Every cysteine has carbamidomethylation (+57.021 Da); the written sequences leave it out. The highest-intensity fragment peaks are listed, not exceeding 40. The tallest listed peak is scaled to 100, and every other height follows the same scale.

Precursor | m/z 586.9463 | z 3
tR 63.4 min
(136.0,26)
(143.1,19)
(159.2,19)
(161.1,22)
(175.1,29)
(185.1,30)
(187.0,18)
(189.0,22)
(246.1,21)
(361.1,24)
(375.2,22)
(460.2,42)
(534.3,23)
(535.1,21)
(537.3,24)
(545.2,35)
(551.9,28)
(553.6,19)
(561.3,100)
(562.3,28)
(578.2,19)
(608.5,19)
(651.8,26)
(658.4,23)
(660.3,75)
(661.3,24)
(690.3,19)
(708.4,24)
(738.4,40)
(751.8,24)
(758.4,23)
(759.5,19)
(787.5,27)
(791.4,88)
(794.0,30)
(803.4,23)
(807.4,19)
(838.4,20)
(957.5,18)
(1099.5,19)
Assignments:
y5	561.3
y7	791.4
y6	660.3
y4	460.2
y1	175.1
y5 iso1	562.3
imm Y	136.0
y12-H2O^2	651.8
y6 iso1	661.3
a2	161.1
b2	189.0
b10	1099.5
Candidate sequences:
#1 TSYSEGETIMVTGEVR | very likely
Modified residues: none | Molecular formula: C73H119N19O29S | Calculated mass: 1757.8142 Da | Cleavages seen: 6 of 15 | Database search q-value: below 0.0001 | Precursor neutral mass: 1757.817 Da | Residues the ladder does not order: T1-S2, Y3-I9, G13-V15

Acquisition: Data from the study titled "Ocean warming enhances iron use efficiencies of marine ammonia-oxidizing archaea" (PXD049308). Species of origin: Nitrosopumilus maritimus SCM1. Mid-exponential cells; proteins extracted by modified bead-beating method, trypsin digested; LC-MS/MS on Dionex nanoLC coupled to Thermo Orbitrap Fusion. Peptides were generated by digestion with trypsin. Spectra from Orbitrap Fusion. Fragment masses are of low resolution, good to about 0.5 m/z.